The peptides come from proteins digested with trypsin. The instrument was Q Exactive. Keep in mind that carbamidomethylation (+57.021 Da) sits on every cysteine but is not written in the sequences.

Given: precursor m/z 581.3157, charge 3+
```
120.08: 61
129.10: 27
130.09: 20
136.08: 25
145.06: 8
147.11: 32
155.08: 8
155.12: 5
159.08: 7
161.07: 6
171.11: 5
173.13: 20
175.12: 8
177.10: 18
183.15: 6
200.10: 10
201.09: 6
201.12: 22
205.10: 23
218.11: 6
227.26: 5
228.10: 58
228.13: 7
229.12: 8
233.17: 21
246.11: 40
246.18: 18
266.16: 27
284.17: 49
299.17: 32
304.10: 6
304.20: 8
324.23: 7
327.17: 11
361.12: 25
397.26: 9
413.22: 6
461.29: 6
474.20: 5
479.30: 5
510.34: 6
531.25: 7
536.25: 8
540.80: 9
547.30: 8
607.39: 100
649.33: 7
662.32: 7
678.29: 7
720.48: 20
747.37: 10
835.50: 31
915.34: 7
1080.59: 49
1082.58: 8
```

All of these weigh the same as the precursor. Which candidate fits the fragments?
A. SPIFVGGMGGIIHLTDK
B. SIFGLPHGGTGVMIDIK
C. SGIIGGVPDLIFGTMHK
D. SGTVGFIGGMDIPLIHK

D
Matches among the b and y ions: 1 for A, 2 for B, 3 for C and 12 for D.

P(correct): 99%
Peaks accounted for: 120.08: imm F | 129.10: y1-H2O | 130.09: y1-NH3 | 145.06: b2 | 147.11: y1 | 159.08: GT internal | 171.11: IG internal | 173.13: TV-CO internal | 177.10: GF-CO internal | 201.12: TV internal | 205.10: GF internal | 218.11: a3 | 228.10: b3-H2O | 228.13: IGG internal | 229.12: DI internal | 246.11: b3 | 266.16: y2-H2O | 284.17: y2 | 304.10: GMD internal | 304.20: y5++ | 324.23: IPL internal | 327.17: b4-H2O | 361.12: GGMD internal | 397.26: y3 | 461.29: PLIH internal | 510.34: y4 | 531.25: b6-H2O | 540.80: y10++ | 607.39: y5 | 720.48: y6 | 835.50: y7 | 1080.59: y10